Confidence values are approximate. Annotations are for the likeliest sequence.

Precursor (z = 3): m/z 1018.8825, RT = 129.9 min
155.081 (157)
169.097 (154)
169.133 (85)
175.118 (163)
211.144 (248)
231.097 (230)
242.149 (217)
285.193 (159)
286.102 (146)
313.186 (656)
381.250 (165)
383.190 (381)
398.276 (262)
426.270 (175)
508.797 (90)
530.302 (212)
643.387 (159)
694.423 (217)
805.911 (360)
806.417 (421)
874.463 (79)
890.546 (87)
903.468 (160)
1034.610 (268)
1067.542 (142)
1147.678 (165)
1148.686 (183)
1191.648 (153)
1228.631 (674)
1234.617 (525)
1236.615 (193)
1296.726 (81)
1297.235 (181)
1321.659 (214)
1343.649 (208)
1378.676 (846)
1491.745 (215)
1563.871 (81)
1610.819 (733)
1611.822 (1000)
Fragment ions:
| m/z | ion |
|---|---|
| 175.12 | y1 |
| 530.30 | y5 |
| 643.39 | y6 |
| 903.47 | y8 |
| 1234.62 | y11 |
| 1321.66 | y12 |
| 1378.68 | y13 |
| 1491.75 | y14 |
| 694.42 | b6 |
| 890.55 | b8 |
| 1147.68 | b11 |
| 1563.87 | b15 |
| 508.80 | b10-18^2 |
| 242.15 | internal IGA |
| 1148.69 | b11+i |
Best hit: RPLVEVPVSGISESLIGSPAYMEIGALNR
Confidence: possible
Runners-up: RPIVEVPVSGISESLIGSPAYMEIGALNR - unlikely
Precursor neutral mass: 3053.626 Da
Another precursor seems to contribute: AALGLPGIDPAWITEEGGLR (2+), giving b4 313.19, b5 426.27, y8 874.46, y11 1228.63, y12 1343.65, y15 1610.82

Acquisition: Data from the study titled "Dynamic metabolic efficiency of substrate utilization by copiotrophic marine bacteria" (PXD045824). Species listed for the study: Alteromonas macleodii and Ruegeria pomeroyi DSS-3. Sample conditions: strain: DSS-3; material: cells; medium: acetate. The peptides come from proteins digested with trypsin. The spectra were recorded on Orbitrap Fusion.